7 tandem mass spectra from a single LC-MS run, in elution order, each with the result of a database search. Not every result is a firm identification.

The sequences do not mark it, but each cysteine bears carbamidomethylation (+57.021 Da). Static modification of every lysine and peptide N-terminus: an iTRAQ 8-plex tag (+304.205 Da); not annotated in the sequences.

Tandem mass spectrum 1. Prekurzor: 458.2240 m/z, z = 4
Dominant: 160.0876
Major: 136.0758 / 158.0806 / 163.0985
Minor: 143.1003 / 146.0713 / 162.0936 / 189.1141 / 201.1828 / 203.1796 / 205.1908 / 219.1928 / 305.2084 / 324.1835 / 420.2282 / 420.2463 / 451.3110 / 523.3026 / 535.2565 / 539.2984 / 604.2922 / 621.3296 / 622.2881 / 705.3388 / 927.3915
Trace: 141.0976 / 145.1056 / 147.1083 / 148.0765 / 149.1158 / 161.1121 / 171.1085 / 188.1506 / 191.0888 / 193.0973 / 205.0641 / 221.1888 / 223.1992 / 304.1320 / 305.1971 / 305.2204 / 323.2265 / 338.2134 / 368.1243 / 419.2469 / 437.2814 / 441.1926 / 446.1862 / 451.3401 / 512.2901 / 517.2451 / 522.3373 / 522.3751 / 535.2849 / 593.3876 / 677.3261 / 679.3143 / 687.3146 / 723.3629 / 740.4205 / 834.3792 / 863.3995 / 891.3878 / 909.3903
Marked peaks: none made
Shortlist: no reliable match

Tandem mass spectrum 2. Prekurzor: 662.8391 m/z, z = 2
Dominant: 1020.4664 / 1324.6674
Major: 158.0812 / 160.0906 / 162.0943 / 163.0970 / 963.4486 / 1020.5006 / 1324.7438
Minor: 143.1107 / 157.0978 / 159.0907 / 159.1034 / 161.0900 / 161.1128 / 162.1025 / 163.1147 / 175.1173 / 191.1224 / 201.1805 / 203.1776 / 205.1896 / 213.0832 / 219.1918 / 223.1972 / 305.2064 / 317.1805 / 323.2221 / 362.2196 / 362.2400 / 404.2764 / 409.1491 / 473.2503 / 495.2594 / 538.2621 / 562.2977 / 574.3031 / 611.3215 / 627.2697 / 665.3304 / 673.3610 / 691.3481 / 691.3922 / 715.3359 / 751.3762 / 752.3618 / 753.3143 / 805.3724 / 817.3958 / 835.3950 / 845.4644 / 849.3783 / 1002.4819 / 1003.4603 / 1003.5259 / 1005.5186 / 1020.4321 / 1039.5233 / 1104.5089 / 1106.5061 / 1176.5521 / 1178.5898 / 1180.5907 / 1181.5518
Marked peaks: 175.1173 [y1], 362.2400 [b1], 473.2503 [y4-NH3], 574.3031 [b3], 751.3762 [y7], 817.3958 [b6-H2O], 835.3950 [b6], 849.3783 [y8-NH3], 963.4486 [y9], 1324.6674 [parent]
Shortlist:
1. GPDSSSPAFR | tentative, 45%

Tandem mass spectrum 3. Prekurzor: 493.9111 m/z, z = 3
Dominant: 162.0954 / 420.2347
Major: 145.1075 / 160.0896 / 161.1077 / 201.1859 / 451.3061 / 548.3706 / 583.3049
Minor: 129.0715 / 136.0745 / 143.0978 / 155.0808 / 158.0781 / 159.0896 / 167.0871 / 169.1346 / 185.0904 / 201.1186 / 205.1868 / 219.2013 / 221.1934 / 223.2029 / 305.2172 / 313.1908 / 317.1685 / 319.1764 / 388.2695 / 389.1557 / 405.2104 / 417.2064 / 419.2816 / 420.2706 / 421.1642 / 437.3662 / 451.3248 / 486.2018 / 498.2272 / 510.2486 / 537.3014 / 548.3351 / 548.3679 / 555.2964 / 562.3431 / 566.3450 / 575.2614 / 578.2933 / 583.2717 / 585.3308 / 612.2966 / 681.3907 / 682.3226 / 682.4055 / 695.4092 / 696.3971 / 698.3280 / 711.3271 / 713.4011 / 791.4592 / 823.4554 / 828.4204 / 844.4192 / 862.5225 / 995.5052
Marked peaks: none made
Shortlist: not identified

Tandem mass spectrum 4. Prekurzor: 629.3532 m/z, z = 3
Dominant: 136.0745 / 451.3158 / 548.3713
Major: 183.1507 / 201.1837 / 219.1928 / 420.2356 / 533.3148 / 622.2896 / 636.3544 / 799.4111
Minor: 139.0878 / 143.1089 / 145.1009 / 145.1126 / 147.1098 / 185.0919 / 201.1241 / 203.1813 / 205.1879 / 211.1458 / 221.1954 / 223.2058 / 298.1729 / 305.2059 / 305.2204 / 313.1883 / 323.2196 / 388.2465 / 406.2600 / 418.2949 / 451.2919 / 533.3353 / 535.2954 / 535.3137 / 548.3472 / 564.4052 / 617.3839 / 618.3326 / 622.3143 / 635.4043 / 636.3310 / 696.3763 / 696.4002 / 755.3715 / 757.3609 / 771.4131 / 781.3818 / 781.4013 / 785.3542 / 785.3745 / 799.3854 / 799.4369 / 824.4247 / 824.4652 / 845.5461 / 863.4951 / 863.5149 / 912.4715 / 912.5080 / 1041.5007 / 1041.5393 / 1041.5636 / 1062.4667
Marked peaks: 136.0745 [imm. Y], 406.2600 [b1], 451.3158 [y1], 535.2954 [b2], 548.3713 [y2], 617.3839 [y3-H2O], 618.3326 [b3-H2O], 635.4043 [y3], 636.3544 [b3], 781.4013 [b4-H2O], 799.4111 [b4], 845.5461 [y5], 912.5080 [b5], 1041.5393 [b6]
Shortlist:
1. TETYLEPLSPK | good, 90%
Precursor error: -14.8 ppm
Species: Felis catus

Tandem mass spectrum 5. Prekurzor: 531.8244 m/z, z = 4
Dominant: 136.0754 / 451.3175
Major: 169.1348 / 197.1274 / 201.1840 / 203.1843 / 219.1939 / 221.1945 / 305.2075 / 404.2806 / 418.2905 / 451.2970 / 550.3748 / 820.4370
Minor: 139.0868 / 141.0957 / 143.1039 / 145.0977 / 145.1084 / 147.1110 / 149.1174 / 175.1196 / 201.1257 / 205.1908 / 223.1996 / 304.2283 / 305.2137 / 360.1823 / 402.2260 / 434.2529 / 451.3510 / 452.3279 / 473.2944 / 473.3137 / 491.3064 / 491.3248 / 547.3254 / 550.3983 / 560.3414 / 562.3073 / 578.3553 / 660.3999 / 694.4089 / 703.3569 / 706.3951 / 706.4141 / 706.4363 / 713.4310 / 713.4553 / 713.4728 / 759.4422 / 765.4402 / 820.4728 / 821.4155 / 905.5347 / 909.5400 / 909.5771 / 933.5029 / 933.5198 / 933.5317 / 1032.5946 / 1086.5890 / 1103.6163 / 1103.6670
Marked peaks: 305.2137 [intact tag], 404.2806 [b1], 451.3175 [y1], 473.2944 [b2-H2O], 491.3064 [b2], 560.3414 [y6^2], 578.3553 [b3], 660.3999 [y8^2], 759.4422 [b11^2]
Shortlist:
1. VSSARTVWVVQRK | tentative, 60%

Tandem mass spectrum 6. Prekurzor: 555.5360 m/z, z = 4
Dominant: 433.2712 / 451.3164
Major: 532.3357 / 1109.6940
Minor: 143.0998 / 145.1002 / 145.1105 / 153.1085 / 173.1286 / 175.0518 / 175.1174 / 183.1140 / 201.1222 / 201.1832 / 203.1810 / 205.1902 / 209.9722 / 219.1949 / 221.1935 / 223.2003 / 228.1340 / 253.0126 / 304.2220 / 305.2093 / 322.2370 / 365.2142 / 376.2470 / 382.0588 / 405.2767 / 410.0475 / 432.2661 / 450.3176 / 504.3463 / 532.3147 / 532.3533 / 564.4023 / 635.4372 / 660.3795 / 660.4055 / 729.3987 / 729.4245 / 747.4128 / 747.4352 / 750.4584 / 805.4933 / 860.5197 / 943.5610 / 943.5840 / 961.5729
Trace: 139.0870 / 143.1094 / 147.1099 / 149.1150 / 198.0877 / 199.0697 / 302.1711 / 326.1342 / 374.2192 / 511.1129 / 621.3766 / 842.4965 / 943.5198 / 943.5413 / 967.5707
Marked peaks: none made
Shortlist: unassigned

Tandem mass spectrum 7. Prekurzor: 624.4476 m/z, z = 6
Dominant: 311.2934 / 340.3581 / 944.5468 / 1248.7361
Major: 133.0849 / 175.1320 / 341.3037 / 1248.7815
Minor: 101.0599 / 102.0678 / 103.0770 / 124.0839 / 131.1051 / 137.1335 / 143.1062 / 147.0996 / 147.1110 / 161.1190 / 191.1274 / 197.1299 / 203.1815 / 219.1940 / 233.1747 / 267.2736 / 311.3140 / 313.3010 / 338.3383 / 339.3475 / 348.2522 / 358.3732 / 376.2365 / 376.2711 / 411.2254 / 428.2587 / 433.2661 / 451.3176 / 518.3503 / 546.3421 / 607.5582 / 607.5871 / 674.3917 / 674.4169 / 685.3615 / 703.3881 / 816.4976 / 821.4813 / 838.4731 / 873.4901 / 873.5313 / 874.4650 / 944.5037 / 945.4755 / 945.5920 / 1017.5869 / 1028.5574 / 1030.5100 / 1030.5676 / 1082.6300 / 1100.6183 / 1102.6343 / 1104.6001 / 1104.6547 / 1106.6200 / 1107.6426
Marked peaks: none made
Shortlist: unidentified

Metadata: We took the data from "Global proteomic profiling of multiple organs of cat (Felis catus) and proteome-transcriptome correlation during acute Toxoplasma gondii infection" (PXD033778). Taxonomy: Felis catus. Experimental condition: time: 7 days post-infection. The protease used was trypsin. Instrument: TripleTOF 5600.